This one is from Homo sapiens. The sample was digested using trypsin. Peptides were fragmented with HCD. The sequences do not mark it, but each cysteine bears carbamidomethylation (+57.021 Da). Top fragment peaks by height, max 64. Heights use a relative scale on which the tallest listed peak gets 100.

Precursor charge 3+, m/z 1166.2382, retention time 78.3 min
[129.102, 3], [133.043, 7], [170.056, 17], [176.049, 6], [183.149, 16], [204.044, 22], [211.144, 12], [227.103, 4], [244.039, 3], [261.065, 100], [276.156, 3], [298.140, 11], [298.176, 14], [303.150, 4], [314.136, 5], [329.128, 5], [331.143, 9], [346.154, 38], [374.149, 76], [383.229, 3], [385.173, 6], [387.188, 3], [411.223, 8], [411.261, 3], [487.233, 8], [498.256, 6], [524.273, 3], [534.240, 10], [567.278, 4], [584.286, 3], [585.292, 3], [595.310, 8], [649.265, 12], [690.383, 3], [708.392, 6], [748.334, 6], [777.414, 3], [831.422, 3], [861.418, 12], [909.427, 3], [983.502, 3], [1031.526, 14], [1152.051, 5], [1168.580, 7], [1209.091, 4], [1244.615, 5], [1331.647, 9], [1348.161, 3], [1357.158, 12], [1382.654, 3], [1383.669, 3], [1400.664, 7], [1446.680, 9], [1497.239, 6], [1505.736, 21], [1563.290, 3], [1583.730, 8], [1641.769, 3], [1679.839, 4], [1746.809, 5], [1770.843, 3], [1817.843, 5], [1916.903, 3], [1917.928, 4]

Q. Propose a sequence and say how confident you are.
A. [+43.0058]-CGLLPISPEALSLGEVAYHDYHGILVDEEEK
Estimated confidence: almost certain

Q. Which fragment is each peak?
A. {"261.065": "b2", "374.149": "b3", "346.154": "a3", "204.044": "b1", "1505.736": "y27^2", "183.149": "int. LP-CO", "298.176": "int. PIS", "1031.526": "y9", "211.144": "int. LP", "861.418": "y7", "1357.158": "y24^2", "649.265": "y5", "298.140": "int. PEA", "534.240": "y4", "1331.647": "y11", "1446.680": "y12", "411.223": "int. PEAL", "1583.730": "y13", "487.233": "b4", "595.310": "int. PISPEA", "1168.580": "y10", "1400.664": "y25^2", "133.043": "imm C(cam)", "385.173": "int. SPEA", "498.256": "int. PEALS", "748.334": "y6", "176.049": "a1", "1497.239": "y27-NH3^2", "1817.843": "y15", "1746.809": "y14", "1152.051": "y20^2", "314.136": "int. SPE", "227.103": "int. PE", "1348.161": "y24-H2O^2", "524.273": "int. PISPE", "276.156": "y2", "129.102": "y1-H2O", "1916.903": "y16", "584.286": "b5", "411.261": "int. LPIS", "909.427": "y15^2", "387.188": "y3-H2O"}

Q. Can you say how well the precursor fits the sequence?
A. From the calculated m/z, 1166.2362, an error of +1.7 ppm follows.

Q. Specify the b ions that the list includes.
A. b1, b2, b3, b4 and b5.

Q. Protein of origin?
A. Alpha-adducin (ADD1, P35611), residues 253 to 283.